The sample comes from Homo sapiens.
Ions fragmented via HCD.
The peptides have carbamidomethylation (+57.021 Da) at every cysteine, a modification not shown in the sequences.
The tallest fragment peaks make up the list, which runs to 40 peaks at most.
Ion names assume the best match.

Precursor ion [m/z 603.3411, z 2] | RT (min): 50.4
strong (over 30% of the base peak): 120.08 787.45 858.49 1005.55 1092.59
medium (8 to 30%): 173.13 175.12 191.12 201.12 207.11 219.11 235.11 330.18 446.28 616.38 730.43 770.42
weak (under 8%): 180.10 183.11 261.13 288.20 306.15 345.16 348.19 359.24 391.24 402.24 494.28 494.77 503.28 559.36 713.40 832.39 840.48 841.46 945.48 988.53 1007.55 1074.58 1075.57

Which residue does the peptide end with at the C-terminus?
That is arginine (R).

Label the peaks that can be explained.
120.08: immonium F | 173.13: a(2) | 175.12: y(1) | 183.11: b(2)-H2O | 191.12: FA-CO internal | 201.12: b(2) | 207.11: SF-CO internal | 219.11: FA internal | 235.11: SF internal | 288.20: y(2) | 306.15: SFA internal | 330.18: b(3)-H2O | 348.19: b(3) | 359.24: y(3) | 446.28: y(4) | 494.28: y(10)-H2O++ | 494.77: y(10)-NH3++ | 503.28: y(10)++ | 559.36: y(5) | 616.38: y(6) | 713.40: y(7)-NH3 | 730.43: y(7) | 770.42: y(8)-NH3 | 787.45: y(8) | 840.48: y(9)-H2O | 841.46: y(9)-NH3 | 858.49: y(9) | 988.53: y(10)-NH3 | 1005.55: y(10) | 1074.58: y(11)-H2O | 1075.57: y(11)-NH3 | 1092.59: y(11)

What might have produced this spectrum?
ISFAGNGLSALR
Conf.: 0.99
Other contenders: nothing close

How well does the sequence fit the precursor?
m/z (calc) = 603.3355; error = +9.3 ppm.

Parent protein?
Defensin alpha 5 (DEFA5, Q01523), residues 44 to 55.